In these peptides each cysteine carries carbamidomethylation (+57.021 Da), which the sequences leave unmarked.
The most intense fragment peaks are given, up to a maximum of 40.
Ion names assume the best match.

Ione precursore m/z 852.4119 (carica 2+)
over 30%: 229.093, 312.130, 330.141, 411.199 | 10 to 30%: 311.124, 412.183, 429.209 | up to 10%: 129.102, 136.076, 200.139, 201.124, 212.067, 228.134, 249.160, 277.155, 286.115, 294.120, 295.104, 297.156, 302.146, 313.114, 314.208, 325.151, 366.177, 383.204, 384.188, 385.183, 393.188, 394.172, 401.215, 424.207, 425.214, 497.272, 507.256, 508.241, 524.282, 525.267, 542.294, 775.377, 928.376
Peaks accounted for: 129.10 [y_1-H2O] | 200.14 [a_2] | 201.12 [y_2-NH3] | 228.13 [b_2] | 314.21 [y_3-NH3]
Ranked matches:
#1 NLTEDNSQN[Deamidated]QDLIAK - less likely
#2 NLTEDN[Deamidated]SQNQDLIAK - less likely
#3 NLTEDNSQ[Deamidated]NQDLIAK - less likely
#4 NLTEDNSQNQ[Deamidated]DLIAK - less likely
The doubt is over which residue is modified.

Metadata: Taxon: Homo sapiens. A draft map of the human proteome built by deep proteomic profiling of 30 histologically normal human samples: 17 adult tissues, 7 fetal tissues and 6 purified primary blood cell types. Each sample was fractionated at protein level (SDS-PAGE gel) or peptide level (basic reversed-phase), and each fraction was analysed by high-resolution LC-MS/MS on two Orbitrap instruments. Sample details: clinical group: histologically normal; time: adult; material: testis; extract: basic reversed-phase peptide fractionation; method: basic reversed-phase fractionation, LTQ Orbitrap Elite; fraction: 17. Digestion: trypsin. Precursor fragmentation: HCD.